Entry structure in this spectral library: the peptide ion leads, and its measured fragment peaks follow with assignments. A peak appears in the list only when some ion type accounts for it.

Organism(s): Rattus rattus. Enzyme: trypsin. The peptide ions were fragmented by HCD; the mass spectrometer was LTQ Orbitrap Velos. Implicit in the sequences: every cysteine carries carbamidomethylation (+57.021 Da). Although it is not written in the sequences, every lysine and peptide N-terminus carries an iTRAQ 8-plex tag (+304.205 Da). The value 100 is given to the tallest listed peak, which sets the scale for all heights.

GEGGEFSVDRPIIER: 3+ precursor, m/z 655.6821
102.06 (17) Imm-E
112.09 (13) Imm-R-NH3
157.11 (7) y1-H2O
158.09 (15) y1-NH3
159.08 (6) int(EG-CO)
175.12 (100) y1
183.15 (18) int(PI-CO)
187.07 (17) int(EG)
187.11 (6) int(SV)
211.14 (18) int(PI)
235.11 (6) int(FS)
243.13 (5) int(IE)
244.09 (15) int(EGG)
287.14 (7) y2-NH3
304.16 (10) y2
305.21 (4) intact tag
324.23 (6) int(PII)
362.23 (18) b1
383.73 (8) y6-NH3(2+)
392.25 (32) y6(2+)
400.22 (6) y3-NH3
417.25 (11) y3
463.28 (6) a2
491.27 (16) b2
530.33 (6) y4
548.30 (9) b3
605.32 (20) b4
609.37 (9) y5-H2O
610.36 (11) y5-NH3
616.35 (10) y10(2+)
627.38 (63) y5
706.36 (10) a5
734.36 (38) b5
737.89 (8) y13(2+)
766.46 (19) y6-NH3
783.48 (6) y6
881.50 (12) y7-NH3
980.56 (6) y8-NH3
1067.59 (12) y9-NH3
1214.66 (5) y10-NH3
How sure: almost certain